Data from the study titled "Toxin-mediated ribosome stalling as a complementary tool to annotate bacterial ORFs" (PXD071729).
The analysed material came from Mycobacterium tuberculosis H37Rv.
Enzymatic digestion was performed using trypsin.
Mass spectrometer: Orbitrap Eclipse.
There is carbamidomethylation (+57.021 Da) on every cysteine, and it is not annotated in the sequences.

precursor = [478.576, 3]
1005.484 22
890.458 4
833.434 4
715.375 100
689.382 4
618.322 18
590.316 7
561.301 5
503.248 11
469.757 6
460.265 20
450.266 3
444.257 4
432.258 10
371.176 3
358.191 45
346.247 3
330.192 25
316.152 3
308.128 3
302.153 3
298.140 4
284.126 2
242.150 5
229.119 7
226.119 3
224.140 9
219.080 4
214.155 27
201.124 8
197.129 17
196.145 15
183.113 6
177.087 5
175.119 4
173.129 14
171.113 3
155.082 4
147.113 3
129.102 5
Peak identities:
mz,ion
147.113,y1 +K
346.247,y3 +AK
590.316,y5 +ED
689.382,y6 +V
833.434,y8 +GS
890.458,y9 +G
1005.484,y10 +N[+0.9840]
503.248,y10(2+)
229.119,b2 +LD
316.152,b3 +S
129.102,y1-H2O
298.140,b3-H2O
201.124,a2
Best candidate: LDSIN[+0.9840]GGSVEDAKK
Chance of being right: 0.99
Modifications: deamidation on N5
Backbone bonds with an ion: 9 of 13
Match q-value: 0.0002
Observed mass: 1432.706 Da